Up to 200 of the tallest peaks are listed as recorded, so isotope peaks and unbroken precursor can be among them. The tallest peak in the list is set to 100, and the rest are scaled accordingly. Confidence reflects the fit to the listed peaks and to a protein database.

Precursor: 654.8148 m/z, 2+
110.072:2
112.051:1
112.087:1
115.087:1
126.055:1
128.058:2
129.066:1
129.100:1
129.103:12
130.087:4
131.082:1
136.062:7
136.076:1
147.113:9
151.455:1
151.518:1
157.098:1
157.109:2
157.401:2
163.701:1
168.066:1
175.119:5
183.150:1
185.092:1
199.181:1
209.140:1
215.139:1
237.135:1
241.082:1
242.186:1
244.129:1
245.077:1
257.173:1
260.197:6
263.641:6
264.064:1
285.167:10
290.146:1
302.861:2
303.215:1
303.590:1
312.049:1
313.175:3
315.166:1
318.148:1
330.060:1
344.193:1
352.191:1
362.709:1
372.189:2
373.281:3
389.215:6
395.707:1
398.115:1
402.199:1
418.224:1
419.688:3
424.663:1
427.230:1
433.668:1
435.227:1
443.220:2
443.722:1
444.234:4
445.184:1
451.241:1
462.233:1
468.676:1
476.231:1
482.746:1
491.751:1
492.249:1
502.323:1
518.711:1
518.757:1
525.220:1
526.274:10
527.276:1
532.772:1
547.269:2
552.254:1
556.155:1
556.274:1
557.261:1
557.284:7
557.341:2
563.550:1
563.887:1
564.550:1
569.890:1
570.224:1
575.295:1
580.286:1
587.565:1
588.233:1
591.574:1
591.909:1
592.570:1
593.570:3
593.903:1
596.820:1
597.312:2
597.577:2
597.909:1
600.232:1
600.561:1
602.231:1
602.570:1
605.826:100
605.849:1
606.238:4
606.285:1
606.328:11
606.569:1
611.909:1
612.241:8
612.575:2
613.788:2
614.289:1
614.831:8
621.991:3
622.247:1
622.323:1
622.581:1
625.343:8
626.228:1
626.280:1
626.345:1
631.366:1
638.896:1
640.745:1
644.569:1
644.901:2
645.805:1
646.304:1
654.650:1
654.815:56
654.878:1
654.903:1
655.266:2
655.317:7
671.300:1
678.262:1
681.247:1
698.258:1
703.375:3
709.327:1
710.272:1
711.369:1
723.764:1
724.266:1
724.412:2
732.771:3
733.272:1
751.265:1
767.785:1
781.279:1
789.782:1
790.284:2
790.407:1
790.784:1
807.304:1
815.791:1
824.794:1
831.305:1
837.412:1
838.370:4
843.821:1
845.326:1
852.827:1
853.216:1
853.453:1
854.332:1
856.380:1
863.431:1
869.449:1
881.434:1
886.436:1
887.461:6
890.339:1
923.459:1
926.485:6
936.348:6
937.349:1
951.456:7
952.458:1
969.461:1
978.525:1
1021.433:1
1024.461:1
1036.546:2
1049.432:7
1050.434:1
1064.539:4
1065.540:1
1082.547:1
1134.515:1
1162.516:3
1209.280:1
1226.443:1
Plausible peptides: {"RQPS(+79.97)EEEIIK": "confident, 99%"}
Chemical formula: C52H90N15O22P | Error: +2.1 ppm | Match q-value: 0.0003 | Taxon: Homo sapiens | Peptide ends: one end was not made by the enzyme
Identified fragments:
- R-NH3 immonium, 112.087
- y1-H2O, 129.103
- y1-NH3, 130.087
- y1, 147.113
- y2-H2O, 242.186
- a2, 257.173
- y2, 260.197
- b2, 285.167
- y3, 373.281
- b7-H3PO4²⁺, 419.688
- b4-H3PO4, 451.241
- b7²⁺, 468.676
- b8-H3PO4²⁺, 476.231
- y4, 502.323
- b8²⁺, 525.220
- b9-H3PO4²⁺, 532.772
- b5-H3PO4, 580.286
- precursor-H3PO4²⁺, 605.826
- y5, 631.366
- precursor-H2O²⁺, 645.805
- precursor-NH3²⁺, 646.304
- precursor²⁺, 654.815
- b5, 678.262
- b6-H3PO4, 709.327
- b6-NH3, 790.284
- b6, 807.304
- b7-H3PO4, 838.370
- y8-H3PO4, 926.485
- b7, 936.348
- b7 M+1, 937.349
- b8-H3PO4, 951.456
- b8-H3PO4 M+1, 952.458
- a8, 1021.433
- y8, 1024.461
- b8, 1049.432
- b8 M+1, 1050.434
- b9-H3PO4, 1064.539
- b9-H3PO4 M+1, 1065.540
- y9-H2O, 1134.515
- b9, 1162.516

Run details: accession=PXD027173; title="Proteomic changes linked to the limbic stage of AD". Sample origin: Homo sapiens. The sample: material: brain tissue, entorhinal cortex; clinical group: Alzheimer's disease (Braak stage III-IV); extract: Fe(III)-IMAC phosphopeptide enrichment. Proteins were cut into peptides with trypsin. Instrument: Q Exactive HF, HCD.